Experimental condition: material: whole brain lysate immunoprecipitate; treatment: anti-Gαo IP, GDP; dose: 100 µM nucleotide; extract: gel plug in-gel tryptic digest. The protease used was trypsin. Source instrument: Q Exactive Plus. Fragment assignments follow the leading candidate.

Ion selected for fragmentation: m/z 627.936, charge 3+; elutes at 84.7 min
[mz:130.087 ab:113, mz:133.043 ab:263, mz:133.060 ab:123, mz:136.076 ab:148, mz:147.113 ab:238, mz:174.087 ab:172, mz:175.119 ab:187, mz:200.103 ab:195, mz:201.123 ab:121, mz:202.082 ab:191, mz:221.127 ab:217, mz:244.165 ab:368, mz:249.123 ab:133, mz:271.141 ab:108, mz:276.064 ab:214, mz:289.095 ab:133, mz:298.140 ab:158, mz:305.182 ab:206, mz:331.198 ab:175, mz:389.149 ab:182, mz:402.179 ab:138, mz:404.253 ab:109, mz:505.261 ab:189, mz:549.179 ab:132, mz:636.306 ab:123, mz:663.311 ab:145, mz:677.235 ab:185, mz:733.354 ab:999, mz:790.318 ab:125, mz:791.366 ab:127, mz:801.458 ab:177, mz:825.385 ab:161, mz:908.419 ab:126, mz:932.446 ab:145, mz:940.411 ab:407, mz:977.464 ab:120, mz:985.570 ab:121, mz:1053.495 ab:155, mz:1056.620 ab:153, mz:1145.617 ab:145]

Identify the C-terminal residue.
K (lysine).

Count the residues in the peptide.
Residues: 16.

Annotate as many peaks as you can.
130.09 [y1-17], 133.04 [Imm-C(cam)], 147.11 [y1], 200.10 [internal AQ], 244.17 [y2], 276.06 [b2], 289.10 [internal C[Carbamidomethyl]Q], 331.20 [y3], 389.15 [b3], 402.18 [internal LC[Carbamidomethyl]Q], 505.26 [y5], 549.18 [b4], 636.31 [y6], 677.24 [b5], 733.35 [y7], 790.32 [b6], 932.45 [y9]

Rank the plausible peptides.
* DC[Carbamidomethyl]LC[Carbamidomethyl]QLC[Carbamidomethyl]AQPMSSSPK | near certain